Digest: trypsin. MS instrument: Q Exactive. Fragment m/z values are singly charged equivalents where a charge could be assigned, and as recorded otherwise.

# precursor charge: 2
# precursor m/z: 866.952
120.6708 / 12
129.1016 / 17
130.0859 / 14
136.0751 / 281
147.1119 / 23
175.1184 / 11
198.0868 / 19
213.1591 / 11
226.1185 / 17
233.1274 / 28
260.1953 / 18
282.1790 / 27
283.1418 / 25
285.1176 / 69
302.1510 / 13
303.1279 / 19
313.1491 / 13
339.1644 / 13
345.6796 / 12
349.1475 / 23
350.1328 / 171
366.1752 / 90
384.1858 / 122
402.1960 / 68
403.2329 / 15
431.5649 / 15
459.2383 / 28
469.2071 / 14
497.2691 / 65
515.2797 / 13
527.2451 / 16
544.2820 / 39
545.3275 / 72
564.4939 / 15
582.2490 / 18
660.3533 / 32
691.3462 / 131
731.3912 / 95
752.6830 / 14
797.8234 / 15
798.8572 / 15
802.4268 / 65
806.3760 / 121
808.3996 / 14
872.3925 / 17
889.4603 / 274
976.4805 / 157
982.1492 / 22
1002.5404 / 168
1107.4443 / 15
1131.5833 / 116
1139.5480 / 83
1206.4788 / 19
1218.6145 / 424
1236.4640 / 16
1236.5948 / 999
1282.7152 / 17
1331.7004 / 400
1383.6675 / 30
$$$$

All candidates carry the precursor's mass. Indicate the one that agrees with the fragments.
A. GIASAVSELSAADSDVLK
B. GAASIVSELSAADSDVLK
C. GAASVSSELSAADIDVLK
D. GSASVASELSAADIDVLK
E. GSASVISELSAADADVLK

E - GSASVISELSAADADVLK.

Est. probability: 0.99
Ion assignments: y12 at 1218.61 | y13 at 1331.70 | y9 at 889.46 | y10 at 1002.54 | b5-H2O at 384.19 | y11 at 1131.58 | y7 at 731.39 | y5 at 545.33 | b4-H2O at 285.12 | b5 at 402.20 | y8 at 802.43 | b6-H2O at 497.27 | y6 at 660.35 | y1 at 147.11 | b4 at 303.13 | b3-H2O at 198.09 | y2 at 260.20 | y1-H2O at 129.10 | y1-NH3 at 130.09 | b6 at 515.28 | int. VI at 213.16